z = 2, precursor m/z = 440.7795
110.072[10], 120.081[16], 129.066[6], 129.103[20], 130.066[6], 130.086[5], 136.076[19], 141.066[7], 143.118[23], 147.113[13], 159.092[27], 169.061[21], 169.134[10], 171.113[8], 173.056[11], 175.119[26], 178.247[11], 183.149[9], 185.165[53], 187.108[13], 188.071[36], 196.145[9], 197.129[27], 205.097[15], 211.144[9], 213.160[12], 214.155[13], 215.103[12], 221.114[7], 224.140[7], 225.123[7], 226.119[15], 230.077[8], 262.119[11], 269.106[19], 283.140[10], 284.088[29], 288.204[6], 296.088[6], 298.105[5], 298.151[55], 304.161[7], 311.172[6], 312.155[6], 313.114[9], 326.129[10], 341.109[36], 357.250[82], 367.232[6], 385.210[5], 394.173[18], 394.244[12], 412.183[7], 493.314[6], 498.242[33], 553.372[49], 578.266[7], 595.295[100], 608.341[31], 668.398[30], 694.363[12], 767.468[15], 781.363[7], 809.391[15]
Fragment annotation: y1 +K = 147.113, y3 +PI = 357.250, y5 +PV = 553.372, y6 +D = 668.398, y7 +V = 767.468, b2 +IV = 213.160, y1-H2O = 129.103, y1-NH3 = 130.086, a2 = 185.165, internal-VDP = 312.155
Candidate sequences:
- IVDPVPIK (near certain, 99%)
PTMs: none
Formula: C42H73N9O11
Share of listed intensity explained: 25%
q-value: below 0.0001
Measured neutral mass: 879.544 Da
Probable co-eluting peptide: QLGLVDVPGHER (3+, m/z 440.57): y1 = 175.119, y2 = 304.161, y4 = 498.242, y5 = 595.295, y6 = 694.363, y7 = 809.391

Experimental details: The sample material stems from Moorella thermoacetica ATCC 39073. The sample: strain: ATCC 39073. The proteins underwent trypsin digestion. Fragmentation by HCD; spectra measured on Orbitrap Fusion Lumos.